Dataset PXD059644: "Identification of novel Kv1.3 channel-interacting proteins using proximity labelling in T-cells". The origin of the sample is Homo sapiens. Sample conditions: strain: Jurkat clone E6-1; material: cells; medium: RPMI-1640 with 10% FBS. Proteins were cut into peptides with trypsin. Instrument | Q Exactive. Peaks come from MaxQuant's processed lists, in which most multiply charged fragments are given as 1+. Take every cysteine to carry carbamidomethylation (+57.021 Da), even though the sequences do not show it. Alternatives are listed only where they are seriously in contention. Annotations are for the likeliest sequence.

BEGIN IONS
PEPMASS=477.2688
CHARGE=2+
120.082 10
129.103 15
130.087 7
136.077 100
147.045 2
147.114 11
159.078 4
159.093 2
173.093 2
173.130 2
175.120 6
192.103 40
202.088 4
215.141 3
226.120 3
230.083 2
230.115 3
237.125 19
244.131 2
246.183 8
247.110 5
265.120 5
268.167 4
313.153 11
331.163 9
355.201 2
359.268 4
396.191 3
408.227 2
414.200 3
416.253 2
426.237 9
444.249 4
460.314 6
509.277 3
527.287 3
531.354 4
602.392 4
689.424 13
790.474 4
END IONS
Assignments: y1 = 147.114 | y2 = 246.183 | y3 = 359.268 | y4 = 460.314 | y5 = 531.354 | y6 = 602.392 | y7 = 689.424 | y8 = 790.474 | b2 = 265.120 | y1-H2O = 129.103 | y1-NH3 = 130.087 | b2-H2O = 247.110 | a2 = 237.125 | int(SA) = 159.078 | int(AT) = 173.093 | int(TL) = 215.141 | int(AAT-H2O) = 226.120 | int(SAA) = 230.115 | int(AAT) = 244.131 | int(TSAA) = 331.163 | imm(Y) = 136.077
Match: YTSAATLVK (99%)
Elemental formula: C43H72N10O14; Mass error: +0.1 ppm; Matched intensity: 67%; Observed mass: 952.523 Da; Residues whose order the peaks leave open: none